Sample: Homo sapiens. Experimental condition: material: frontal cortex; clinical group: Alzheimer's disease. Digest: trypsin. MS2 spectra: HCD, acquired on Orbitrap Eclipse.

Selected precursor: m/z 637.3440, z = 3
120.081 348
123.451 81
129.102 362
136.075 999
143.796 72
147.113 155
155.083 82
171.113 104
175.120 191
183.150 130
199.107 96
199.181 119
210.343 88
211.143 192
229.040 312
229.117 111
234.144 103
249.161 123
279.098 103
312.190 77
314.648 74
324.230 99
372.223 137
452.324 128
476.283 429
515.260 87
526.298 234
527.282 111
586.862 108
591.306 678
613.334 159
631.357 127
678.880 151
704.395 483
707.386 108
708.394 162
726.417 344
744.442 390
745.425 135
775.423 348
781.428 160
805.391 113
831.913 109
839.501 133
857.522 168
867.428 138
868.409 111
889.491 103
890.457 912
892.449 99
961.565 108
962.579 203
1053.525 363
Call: EYKPLIIYN[+0.9840]AIDSLTR
How sure: very high
Formula: C88H140N20O27
Calculated mass: 1909.0197 Da
Mass error: -5.0 ppm
Backbone bonds with an ion: 10 of 15
Protein match: Guanine nucleotide-binding protein G(z) subunit alpha (GNAZ, P19086)
Residues: 68-83
Annotation: 175.12 [y1], 476.28 [y4], 591.31 [y5], 704.40 [y6], 775.42 [y7], 890.46 [y8], 1053.53 [y9], 745.43 [y13++], 631.36 [b5], 744.44 [b6], 857.52 [b7], 372.22 [y3-NH3], 613.33 [b5-H2O], 726.42 [b6-H2O], 839.50 [b7-H2O], 183.15 [internal PL-CO], 211.14 [internal PL], 229.12 [internal ID], 279.10 [internal YN[+0.9840]], 324.23 [internal PLI], 452.32 [internal KPLI], 136.08 [imm. Y]